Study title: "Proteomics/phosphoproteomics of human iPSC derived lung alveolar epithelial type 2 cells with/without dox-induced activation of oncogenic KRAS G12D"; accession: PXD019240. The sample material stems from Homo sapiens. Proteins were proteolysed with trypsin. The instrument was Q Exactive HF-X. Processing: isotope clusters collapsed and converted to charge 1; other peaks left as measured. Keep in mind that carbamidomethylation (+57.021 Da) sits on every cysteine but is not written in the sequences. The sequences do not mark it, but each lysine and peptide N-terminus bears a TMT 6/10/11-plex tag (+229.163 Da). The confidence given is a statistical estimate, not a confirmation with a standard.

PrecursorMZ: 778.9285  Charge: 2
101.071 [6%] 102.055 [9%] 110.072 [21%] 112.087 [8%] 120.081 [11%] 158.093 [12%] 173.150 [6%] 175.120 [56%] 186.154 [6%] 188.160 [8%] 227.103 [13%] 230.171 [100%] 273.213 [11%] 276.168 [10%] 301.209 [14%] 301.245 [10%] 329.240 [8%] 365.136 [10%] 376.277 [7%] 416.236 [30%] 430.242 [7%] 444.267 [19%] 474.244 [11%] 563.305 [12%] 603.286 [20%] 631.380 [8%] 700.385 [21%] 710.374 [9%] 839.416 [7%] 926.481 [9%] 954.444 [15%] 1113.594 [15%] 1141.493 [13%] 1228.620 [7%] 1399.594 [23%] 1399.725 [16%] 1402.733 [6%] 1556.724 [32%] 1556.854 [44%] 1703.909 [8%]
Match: VDAGQPELLTER, probability 90%
Mods: only the fixed ones | Mass error: +1.0 ppm | Explained intensity: 50% | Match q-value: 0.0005 | Neutral mass: 1555.842 Da | Residues whose order the peaks leave open: A3-Q5, P6-E7, L8-E11
What each peak is:
101.071 [6%] [immonium Q] 102.055 [9%] [immonium E] 110.072 [21%] [?] 112.087 [8%] [immonium R-NH3] 120.081 [11%] [?] 158.093 [12%] [y1-NH3] 173.150 [6%] [?] 175.120 [56%] [y1] 186.154 [6%] [?] 188.160 [8%] [?] 227.103 [13%] [?] 230.171 [100%] [cleaved tag] 273.213 [11%] [?] 276.168 [10%] [?] 301.209 [14%] [?] 301.245 [10%] [a1] 329.240 [8%] [b1] 365.136 [10%] [?] 376.277 [7%] [?] 416.236 [30%] [?] 430.242 [7%] [?] 444.267 [19%] [b2] 474.244 [11%] [?] 563.305 [12%] [?] 603.286 [20%] [?] 631.380 [8%] [y5] 700.385 [21%] [b5] 710.374 [9%] [?] 839.416 [7%] [?] 926.481 [9%] [b7] 954.444 [15%] [?] 1113.594 [15%] [y10] 1141.493 [13%] [?] 1228.620 [7%] [y11] 1399.594 [23%] [?] 1399.725 [16%] [?] 1402.733 [6%] [?] 1556.724 [32%] [?] 1556.854 [44%] [prec] 1703.909 [8%] [?]